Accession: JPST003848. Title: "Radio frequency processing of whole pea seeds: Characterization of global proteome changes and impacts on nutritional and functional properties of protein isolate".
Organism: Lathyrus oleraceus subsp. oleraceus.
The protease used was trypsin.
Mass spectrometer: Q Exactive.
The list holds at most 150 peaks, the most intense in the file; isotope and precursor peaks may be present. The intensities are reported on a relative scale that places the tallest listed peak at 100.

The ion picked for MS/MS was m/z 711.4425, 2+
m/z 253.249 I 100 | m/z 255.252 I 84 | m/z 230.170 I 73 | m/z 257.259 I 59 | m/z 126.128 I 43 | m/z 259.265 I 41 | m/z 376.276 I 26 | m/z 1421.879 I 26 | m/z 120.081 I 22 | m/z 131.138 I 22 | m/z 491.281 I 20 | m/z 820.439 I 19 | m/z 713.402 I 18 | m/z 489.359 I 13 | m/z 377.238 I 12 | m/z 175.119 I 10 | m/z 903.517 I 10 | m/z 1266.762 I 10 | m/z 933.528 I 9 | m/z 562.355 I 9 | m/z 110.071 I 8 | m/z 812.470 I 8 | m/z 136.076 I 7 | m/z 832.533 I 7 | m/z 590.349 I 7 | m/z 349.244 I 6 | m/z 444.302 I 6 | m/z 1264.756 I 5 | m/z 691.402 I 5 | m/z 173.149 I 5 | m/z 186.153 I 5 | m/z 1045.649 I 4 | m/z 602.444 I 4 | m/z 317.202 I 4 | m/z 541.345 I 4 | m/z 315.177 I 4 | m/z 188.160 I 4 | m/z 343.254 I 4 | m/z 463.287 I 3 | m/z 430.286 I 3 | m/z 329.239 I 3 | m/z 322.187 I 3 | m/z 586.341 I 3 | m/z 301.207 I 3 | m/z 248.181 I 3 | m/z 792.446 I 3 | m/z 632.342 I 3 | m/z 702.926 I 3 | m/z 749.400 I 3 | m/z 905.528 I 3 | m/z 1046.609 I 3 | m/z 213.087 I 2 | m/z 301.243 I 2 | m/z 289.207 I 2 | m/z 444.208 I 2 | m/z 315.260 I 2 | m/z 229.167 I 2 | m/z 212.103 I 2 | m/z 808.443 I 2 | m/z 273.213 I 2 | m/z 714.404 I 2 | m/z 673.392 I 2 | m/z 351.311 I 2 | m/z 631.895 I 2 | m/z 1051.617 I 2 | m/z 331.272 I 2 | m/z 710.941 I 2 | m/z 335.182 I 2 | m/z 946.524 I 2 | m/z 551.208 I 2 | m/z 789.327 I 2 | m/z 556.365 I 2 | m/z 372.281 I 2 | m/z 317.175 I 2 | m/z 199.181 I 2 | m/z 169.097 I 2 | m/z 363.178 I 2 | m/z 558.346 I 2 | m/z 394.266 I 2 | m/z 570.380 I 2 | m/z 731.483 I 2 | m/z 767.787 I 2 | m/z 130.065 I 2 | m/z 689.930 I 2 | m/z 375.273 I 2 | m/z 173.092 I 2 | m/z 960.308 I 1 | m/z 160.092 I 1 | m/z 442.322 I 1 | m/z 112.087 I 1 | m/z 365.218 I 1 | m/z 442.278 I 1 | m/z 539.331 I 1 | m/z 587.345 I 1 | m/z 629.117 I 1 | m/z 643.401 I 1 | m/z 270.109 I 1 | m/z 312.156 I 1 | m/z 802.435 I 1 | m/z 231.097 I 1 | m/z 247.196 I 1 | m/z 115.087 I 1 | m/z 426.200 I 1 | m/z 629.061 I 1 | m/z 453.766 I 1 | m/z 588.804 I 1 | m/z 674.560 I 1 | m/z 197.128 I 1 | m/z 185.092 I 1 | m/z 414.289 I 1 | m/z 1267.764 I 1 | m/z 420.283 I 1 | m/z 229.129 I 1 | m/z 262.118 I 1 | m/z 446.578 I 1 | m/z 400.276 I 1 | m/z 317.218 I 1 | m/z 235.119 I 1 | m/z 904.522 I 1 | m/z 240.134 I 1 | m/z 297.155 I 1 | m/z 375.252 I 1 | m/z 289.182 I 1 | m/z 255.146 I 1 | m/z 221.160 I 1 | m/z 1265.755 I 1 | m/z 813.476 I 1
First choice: [+229.1629]-FNVTEILK[+229.1629]
ID confidence: secure
Theoretical neutral mass: 1420.8695 Da
Error: +0.6 ppm
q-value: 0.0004
Source protein: Alpha-glucosidase (KIW84_024144, A0A9D4YGY1)
Location: 1004-1011
Precursor neutral mass: 1420.870 Da
Order not fixed by the main ion series: none
Peaks accounted for: immonium F 120.081, tag reporter 126.128, tag reporter 131.138, tag ion 230.170, a1+ 349.244, y1+ 376.276, b1+ 377.238, int NVTE 444.208, a2+ 463.287, y2+ 489.359, b2+ 491.281, a3+ 562.355, b3+ 590.349, y3+ 602.444, b4-H2O+ 673.392, b4+ 691.402, prec-NH3++ 702.926, y4+ 731.483, a5+ 792.446, b5-H2O+ 802.435, b5+ 820.439, y5+ 832.533, a6+ 905.528, b6+ 933.528, y7+ 1045.649, b7+ 1046.609, prec+ 1421.879